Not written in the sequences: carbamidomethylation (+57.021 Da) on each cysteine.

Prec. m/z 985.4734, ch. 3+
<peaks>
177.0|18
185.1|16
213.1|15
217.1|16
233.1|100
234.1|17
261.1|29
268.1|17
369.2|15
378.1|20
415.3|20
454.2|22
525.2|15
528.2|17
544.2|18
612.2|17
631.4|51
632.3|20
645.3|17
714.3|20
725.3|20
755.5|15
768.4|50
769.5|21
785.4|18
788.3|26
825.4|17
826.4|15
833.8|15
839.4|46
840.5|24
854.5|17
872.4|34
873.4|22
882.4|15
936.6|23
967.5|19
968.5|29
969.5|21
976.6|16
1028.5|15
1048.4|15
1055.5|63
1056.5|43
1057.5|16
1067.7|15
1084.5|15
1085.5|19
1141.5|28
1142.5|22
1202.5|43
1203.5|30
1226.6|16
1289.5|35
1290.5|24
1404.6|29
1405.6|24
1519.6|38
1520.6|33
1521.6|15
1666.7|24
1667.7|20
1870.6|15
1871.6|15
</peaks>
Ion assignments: 268.1 y2 +LK(+8), 415.3 y3 +F, 544.2 y4 +E, 631.4 y5 +S, 768.4 y6 +H, 839.4 y7 +A, 968.5 y8 +E, 1055.5 y9 +S, 528.2 y9^2, 1202.5 y10 +F, 1289.5 y11 +S, 1404.6 y12 +D, 1519.6 y13 +D, 1666.7 y14 +F, 261.1 b2 +FI, 714.3 b6, 785.4 b7 +A, 872.4 b8 +S, 1084.5 b10 +IV, 1141.5 b11 +G, 976.6 y17-H2O^2, 967.5 b9-H2O, 233.1 a2, 645.3 y11^2 or b12^2, 833.8 y14^2 or b15^2, 632.3 y5 isotope, 769.5 y6 isotope, 840.5 y7 isotope, 873.4 b8 isotope, 969.5 y8 isotope, 1056.5 y9 isotope, 1142.5 b11 isotope, 1203.5 y10 isotope, 1290.5 y11 isotope, 1405.6 y12 isotope, 1520.6 y13 isotope, 1667.7 y14 isotope
Best candidate: FISDK(+8)DASIVGFFDDSFSEAHSEFLK(+8) (99%)
Modified residues: a heavy SILAC label on K5 and a heavy SILAC label on K26; Calculated monoisotopic mass: 2953.3993 Da; Backbone bonds with an ion: 19 of 25; From protein: Protein disulfide-isomerase A3 (PDIA3, P30101); Protein's organism: Homo sapiens; Order not fixed by the main ion series: F1-I2, S3-D6, I9-V10, L25-K26

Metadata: The sample comes from Homo sapiens. Acquired on Orbitrap Fusion. Expect fragment mass errors of up to 0.5 m/z.